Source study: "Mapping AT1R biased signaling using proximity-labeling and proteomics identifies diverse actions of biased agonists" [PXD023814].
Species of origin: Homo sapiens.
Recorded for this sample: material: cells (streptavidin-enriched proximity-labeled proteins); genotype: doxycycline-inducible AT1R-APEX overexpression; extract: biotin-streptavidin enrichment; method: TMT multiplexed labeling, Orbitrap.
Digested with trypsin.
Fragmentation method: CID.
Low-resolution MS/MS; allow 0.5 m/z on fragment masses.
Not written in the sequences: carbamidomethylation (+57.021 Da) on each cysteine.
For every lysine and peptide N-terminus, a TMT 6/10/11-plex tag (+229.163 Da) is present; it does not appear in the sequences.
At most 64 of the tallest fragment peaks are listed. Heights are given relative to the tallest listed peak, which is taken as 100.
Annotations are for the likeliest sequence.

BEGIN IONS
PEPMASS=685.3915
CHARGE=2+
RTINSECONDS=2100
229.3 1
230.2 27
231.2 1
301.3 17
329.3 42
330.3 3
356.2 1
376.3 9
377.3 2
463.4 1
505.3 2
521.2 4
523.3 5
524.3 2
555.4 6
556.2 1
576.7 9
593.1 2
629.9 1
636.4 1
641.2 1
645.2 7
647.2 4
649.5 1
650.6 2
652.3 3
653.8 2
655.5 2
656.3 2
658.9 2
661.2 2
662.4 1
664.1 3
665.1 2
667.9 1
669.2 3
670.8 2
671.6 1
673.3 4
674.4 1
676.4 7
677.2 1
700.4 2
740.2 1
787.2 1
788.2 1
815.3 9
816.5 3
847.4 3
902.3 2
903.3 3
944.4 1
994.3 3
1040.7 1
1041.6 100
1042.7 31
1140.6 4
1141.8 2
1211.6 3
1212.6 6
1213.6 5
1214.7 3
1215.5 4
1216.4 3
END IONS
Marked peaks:
m/z 376.3: y1 +K
m/z 523.3: y2 +F
m/z 815.3: y4 +EY
m/z 1041.6: y6 +PE
m/z 521.2: y6++
m/z 329.3: b1 +V
m/z 555.4: b3 +PE
m/z 847.4: b5 +EY
m/z 301.3: a1
m/z 656.3: a4
m/z 676.4: p-H2O++
m/z 377.3: y1 isotope
m/z 524.3: y2 isotope
m/z 556.2: b3 isotope
m/z 1042.7: y6 isotope
Peptide: VPEEYFK, highly likely
PTMs: only the fixed ones; Precursor error: -0.8 ppm; Share of listed intensity explained: 63%; Backbone bonds with an ion: 4 of 6; Species: Homo sapiens; Observed mass: 1368.768 Da